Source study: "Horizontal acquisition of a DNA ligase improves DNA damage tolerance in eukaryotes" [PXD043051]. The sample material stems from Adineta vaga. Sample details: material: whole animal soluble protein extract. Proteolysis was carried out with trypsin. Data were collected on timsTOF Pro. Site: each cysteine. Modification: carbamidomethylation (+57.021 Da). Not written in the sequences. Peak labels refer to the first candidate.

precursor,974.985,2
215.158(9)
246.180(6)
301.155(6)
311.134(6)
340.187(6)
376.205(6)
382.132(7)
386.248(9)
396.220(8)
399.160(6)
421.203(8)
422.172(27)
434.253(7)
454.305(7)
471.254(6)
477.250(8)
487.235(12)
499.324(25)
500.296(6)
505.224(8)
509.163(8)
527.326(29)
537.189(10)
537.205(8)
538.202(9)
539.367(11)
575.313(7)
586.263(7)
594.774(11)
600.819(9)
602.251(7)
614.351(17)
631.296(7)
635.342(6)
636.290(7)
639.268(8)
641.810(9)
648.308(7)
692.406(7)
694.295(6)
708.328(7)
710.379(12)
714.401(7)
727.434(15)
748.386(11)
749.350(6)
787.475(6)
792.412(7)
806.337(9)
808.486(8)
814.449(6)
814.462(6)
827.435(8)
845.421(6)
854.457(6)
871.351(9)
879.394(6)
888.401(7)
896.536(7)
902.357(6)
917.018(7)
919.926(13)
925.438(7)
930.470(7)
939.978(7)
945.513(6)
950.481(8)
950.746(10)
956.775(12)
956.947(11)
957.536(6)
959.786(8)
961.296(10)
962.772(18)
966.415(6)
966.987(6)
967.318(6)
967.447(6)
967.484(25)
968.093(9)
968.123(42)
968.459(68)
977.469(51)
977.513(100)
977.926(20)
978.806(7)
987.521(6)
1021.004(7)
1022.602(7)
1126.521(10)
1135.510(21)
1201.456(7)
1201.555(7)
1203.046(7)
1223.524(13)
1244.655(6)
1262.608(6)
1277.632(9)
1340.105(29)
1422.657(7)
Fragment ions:
422.172,y3 +CDK
537.205,y4 +D
749.350,y6 +LV
1135.510,y9 +EQE
1422.657,y12 +SLS
301.155,b3 +KGD
527.326,b5 +LI
614.351,b6 +S
727.434,b7 +L
814.462,b8 +S
600.819,b11²⁺ +EQE
396.220,b4-H2O
Sequence: KGDLISLSEQELVDCDK
Estimated probability: 0.90
Runners-up: none close
Calculated monoisotopic mass: 1947.9459 Da; Intensity explained: 14%; Bonds covered: 8 of 16; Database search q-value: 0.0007; Order taken from the database: K1-D3, E9-E11, L12-V13, C15-K17